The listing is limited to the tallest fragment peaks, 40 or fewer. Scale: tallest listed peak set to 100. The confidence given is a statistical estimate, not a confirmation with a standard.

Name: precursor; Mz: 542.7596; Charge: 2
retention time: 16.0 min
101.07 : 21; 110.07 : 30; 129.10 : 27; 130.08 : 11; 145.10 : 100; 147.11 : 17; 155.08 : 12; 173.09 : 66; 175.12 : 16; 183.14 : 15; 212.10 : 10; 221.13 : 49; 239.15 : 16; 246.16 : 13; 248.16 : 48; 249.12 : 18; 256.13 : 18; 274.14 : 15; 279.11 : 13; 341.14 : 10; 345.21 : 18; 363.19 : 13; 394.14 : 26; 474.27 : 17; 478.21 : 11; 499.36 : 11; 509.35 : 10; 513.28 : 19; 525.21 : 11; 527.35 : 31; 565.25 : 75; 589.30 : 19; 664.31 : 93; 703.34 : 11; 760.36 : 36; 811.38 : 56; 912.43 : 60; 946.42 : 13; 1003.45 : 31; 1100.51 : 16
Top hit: TATFVSDDTK 99%
Chemical formula: C46H73N11O19 | Bond coverage: 8 of 9 | Observed mass: 1083.505 Da | Order not shown by the fragments: T1-A2
Annotated peaks: a2 at 145.10 | y1 at 147.11 | b2-H2O at 155.08 | b2 at 173.09 | y2 at 248.16 | b3-H2O at 256.13 | b3 at 274.14 | y3 at 363.19 | y4 at 478.21 | y5 at 565.25 | b6-H2O at 589.30 | y6 at 664.31 | y7 at 811.38 | y8 at 912.43

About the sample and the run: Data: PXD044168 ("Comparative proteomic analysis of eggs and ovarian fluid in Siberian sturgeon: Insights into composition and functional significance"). The sample originates from Acipenser baerii. The enzyme used for digestion was trypsin. MS/MS acquired on Orbitrap Exploris 480.